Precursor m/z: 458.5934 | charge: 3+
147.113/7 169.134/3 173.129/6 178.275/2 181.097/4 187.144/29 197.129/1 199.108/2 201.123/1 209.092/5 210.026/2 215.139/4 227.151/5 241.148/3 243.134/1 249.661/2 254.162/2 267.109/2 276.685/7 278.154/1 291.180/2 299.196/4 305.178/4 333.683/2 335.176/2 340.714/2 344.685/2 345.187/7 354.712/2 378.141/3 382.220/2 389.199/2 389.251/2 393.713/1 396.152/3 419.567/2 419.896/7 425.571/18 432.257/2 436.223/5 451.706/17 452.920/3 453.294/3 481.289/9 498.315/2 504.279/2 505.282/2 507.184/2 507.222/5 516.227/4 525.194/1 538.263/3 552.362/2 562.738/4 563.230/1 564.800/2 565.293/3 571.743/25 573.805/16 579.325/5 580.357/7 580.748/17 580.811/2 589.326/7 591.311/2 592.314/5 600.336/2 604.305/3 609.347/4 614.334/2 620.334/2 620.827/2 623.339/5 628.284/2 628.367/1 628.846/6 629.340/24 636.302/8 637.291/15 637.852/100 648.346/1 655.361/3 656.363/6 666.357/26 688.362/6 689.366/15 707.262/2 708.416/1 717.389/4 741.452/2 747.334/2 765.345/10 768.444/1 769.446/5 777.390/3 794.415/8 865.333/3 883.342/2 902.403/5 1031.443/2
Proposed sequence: VPRQVQSFREK [firm, 99%]
Modifications: none
Elemental formula: C60H100N20O17
Calculated mass: 1372.7575 Da
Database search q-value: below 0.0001
Protein: Protein WWC2 (WWC2, Q6AWC2)
Residues: 1163-1173
Taxon: Homo sapiens
Residues whose order the peaks leave open: R3-Q4, R9-E10
Fragment annotation:
y1	147.113
a2	169.134
b2	197.129
b4^2+	241.148
y5^2+	333.683
b6^2+	354.712
int. PRQ	382.220
y6-17^2+	389.199
y10^3+	425.571
y3	432.257
precursor-17^3+	452.920
a4	453.294
b4	481.289
a5	552.362
y4	579.325
b5	580.357
y9-17^2+	580.811
y9^2+	589.326
int. PRQVQ	609.347
b10^2+	614.334
y10-18^2+	628.846
y10-17^2+	629.340
y10^2+	637.852
y5-18	648.346
y5	666.357
b6	708.416
y6-17	777.390
y6	794.415
Further peaks fit a co-eluting peptide: TLEEHEAETGMK, 3+, precursor 458.88. Ions: b2 215.139, y2 278.154, y3 335.176, y4 436.223, y6 636.302, y7 765.345, y8 902.403, y9 1031.443

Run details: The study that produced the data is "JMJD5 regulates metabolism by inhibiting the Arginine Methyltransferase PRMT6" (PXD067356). Species in the dataset: Homo sapiens and Mus musculus. PAC digest on HILIC beads (KingFisher) with trypsin; nanoLC on 25 cm Aurora C18 column, 70 min gradient; Orbitrap Fusion Lumos, DIA mode (45 windows). Sample conditions: genotype: JMJD5 wild type. Proteins were proteolysed with trypsin. Acquisition: HCD on Orbitrap Fusion Lumos.